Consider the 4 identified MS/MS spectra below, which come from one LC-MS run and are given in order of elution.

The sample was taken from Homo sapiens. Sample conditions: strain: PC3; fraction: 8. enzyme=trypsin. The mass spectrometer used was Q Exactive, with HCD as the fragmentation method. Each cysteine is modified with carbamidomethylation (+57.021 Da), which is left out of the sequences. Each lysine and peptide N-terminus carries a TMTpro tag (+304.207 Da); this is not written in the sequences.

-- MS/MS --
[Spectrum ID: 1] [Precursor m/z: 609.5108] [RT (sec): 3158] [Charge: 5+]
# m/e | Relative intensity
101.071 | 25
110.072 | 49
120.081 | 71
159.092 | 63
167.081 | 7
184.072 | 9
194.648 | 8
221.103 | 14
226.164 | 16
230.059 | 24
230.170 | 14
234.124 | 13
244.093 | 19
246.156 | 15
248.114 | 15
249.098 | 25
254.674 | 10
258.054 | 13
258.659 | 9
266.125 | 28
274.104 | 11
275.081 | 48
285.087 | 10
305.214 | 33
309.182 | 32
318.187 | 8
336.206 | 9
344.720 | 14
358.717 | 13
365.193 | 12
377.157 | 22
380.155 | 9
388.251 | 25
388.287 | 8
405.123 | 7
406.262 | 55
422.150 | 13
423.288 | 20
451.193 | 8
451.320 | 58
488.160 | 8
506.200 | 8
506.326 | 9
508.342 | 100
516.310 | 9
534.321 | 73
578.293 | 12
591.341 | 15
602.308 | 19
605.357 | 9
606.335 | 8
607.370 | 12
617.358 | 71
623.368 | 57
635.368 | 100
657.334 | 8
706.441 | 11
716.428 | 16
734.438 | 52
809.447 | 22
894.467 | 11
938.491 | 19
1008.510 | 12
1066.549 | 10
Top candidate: TQTVCNFTDGALVQHQEWDGK with an M+1 precursor (99%)
Bond coverage: 13 of 20
Measured neutral mass: 3042.518 Da (M+1 peak)
Order not fixed by the main ion series: F7-Q14
Explained peaks:
- imm. Q, 101.071
- imm. H, 110.072
- imm. F, 120.081
- imm. W, 159.092
- y1++, 226.164
- int. DGA, 244.093
- y2++, 254.674
- int. QH, 266.125
- int. TDG, 274.104
- int. CN, 275.081
- intact tag, 305.214
- int. VQH, 365.193
- b1+, 406.262
- int. CNF, 422.150
- y1+, 451.320
- a2+, 506.326
- y2+, 508.342
- b2-H2O+, 516.310
- b2+, 534.321
- y7++, 602.308
- y3-H2O+, 605.357
- a3+, 607.370
- b3-H2O+, 617.358
- y3+, 623.368
- b3+, 635.368
- y8-H2O++, 657.334
- a4+, 706.441
- b4-H2O+, 716.428
- b4+, 734.438
- y4+, 809.447
- b5+, 894.467
- y5+, 938.491
- b6+, 1008.510
- y6+, 1066.549

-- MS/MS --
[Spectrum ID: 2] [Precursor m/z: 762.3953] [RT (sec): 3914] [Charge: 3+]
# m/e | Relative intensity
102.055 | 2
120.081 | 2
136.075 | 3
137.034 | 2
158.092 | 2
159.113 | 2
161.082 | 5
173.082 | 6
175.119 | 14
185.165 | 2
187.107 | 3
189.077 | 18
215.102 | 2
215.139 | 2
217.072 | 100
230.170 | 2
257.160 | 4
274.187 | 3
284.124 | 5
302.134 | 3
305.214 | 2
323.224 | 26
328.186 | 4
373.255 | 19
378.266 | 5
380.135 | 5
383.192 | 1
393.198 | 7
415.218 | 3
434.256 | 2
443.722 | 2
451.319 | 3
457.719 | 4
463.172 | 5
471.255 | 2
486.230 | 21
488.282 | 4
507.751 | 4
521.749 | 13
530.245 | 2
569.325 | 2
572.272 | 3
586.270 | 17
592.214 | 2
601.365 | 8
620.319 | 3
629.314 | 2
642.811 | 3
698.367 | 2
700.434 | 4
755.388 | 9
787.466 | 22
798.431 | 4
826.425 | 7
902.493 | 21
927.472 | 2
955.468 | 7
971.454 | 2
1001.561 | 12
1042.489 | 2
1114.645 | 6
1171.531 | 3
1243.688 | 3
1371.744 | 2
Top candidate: GHYTEGAELVDSVLDVVR with a sodium ion in place of a proton (+21.982 Da); the site is not settled (90%)
Measured neutral mass: 2284.164 Da
Explained peaks:
- imm. E, 102.055
- imm. Y, 136.075
- y1-NH3+, 158.092
- int. SV-CO, 159.113
- y1+, 175.119
- int. SV, 187.107
- int. VD, 215.102
- y2-NH3+, 257.160
- y2+, 274.187
- int. VDS-H2O, 284.124
- int. VDS, 302.134
- intact tag, 305.214
- int. LVD, 328.186
- y3+, 373.255
- int. LVDS, 415.218
- b5++, 457.719
- y4-NH3+, 471.255
- b6++, 486.230
- y4+, 488.282
- b7++, 521.749
- b8++, 586.270
- y5+, 601.365
- b9++, 642.811
- y6+, 700.434
- y7+, 787.466
- y8+, 902.493
- b6+, 971.454
- y9+, 1001.561
- b7+, 1042.489
- y10+, 1114.645
- b8+, 1171.531
- y11+, 1243.688
- y13+, 1371.744

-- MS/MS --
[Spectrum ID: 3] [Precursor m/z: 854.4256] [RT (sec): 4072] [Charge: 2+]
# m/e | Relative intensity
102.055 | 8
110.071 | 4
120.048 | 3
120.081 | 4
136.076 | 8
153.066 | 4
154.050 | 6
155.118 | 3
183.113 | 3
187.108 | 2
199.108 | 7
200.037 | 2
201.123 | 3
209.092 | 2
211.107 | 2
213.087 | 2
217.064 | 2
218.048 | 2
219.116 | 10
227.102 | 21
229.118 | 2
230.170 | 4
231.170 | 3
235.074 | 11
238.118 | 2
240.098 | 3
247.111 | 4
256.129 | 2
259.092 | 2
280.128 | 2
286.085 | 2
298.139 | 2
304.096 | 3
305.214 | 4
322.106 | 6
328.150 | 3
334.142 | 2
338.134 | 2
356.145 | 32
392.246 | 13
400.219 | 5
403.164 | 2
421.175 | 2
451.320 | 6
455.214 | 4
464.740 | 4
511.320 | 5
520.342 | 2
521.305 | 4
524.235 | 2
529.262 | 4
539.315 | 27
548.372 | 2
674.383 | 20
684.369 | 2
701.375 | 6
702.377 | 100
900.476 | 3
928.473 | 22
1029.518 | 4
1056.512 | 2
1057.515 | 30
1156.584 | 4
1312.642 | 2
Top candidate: SFYPEEVSSM(ox)VL (99%)
Bond coverage: 7 of 11
Measured neutral mass: 1706.837 Da
Order not fixed by the main ion series: P4-E5, S8-M10, V11-L12
Explained peaks:
- imm. E, 102.055
- imm. F, 120.081
- imm. Y, 136.076
- int. VS, 187.108
- int. PE-CO, 199.108
- int. EV-CO, 201.123
- int. PE-H2O, 209.092
- int. EV-H2O, 211.107
- int. SM(ox)-H2O, 217.064
- int. M(ox)V-CO, 219.116
- int. PE, 227.102
- int. EV, 229.118
- y2+, 231.170
- int. SM(ox), 235.074
- int. M(ox)V, 247.111
- int. EE, 259.092
- int. SSM(ox)-H2O, 304.096
- intact tag, 305.214
- int. SSM(ox), 322.106
- int. SM(ox)V, 334.142
- int. PEE-H2O, 338.134
- int. PEE, 356.145
- b1+, 392.246
- int. VSSM(ox), 421.175
- int. PEEV, 455.214
- a2+, 511.320
- b2-H2O+, 521.305
- b2+, 539.315
- a3+, 674.383
- b3-H2O+, 684.369
- b3+, 702.377
- a5+, 900.476
- b5+, 928.473
- a6+, 1029.518
- b6+, 1057.515
- b7+, 1156.584
- b9-H2O+, 1312.642

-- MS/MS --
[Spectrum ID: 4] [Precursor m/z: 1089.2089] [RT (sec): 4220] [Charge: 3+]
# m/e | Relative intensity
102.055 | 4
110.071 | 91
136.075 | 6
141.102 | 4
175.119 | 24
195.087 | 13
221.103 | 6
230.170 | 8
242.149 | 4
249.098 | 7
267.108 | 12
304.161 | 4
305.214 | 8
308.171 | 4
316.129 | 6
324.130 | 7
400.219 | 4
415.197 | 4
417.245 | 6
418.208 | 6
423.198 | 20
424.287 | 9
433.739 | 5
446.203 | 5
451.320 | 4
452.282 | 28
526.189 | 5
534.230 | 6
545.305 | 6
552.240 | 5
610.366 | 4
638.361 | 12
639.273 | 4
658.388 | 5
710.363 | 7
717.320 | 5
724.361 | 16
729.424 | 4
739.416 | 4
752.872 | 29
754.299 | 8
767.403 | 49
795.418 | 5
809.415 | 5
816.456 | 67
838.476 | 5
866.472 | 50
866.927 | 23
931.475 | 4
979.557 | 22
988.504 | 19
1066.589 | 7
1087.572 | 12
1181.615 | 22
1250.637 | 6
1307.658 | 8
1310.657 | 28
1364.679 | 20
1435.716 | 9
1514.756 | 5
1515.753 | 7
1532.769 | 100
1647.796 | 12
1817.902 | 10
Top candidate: FWEVISDEHGIDPAGGYVGDSALQLER with an M+1 precursor (99%)
Bond coverage: 26 of 26
Measured neutral mass: 3264.605 Da (M+1 peak)
Order not fixed by the main ion series: none
Explained peaks:
- imm. E, 102.055
- imm. H, 110.071
- imm. Y, 136.075
- y1+, 175.119
- int. HG, 195.087
- int. LQ, 242.149
- int. EH-H2O, 249.098
- int. EH, 267.108
- y2+, 304.161
- intact tag, 305.214
- int. HGI, 308.171
- int. WE, 316.129
- int. EHG, 324.130
- y3-NH3+, 400.219
- int. WEV, 415.197
- y3+, 417.245
- int. HGID, 423.198
- a1+, 424.287
- int. PAGGY, 446.203
- b1+, 452.282
- y4+, 545.305
- a2+, 610.366
- b2+, 638.361
- y5+, 658.388
- b9++, 724.361
- y6+, 729.424
- b10++, 752.872
- b3+, 767.403
- b11++, 809.415
- y7+, 816.456
- a4+, 838.476
- b4+, 866.472
- b12++, 866.927
- y8+, 931.475
- b5+, 979.557
- y9+, 988.504
- b6+, 1066.589
- y10+, 1087.572
- b7+, 1181.615
- y11+, 1250.637
- y12+, 1307.658
- b8+, 1310.657
- y13+, 1364.679
- y14+, 1435.716
- y15-H2O+, 1514.756
- y15-NH3+, 1515.753
- y15+, 1532.769
- y16+, 1647.796
- y18+, 1817.902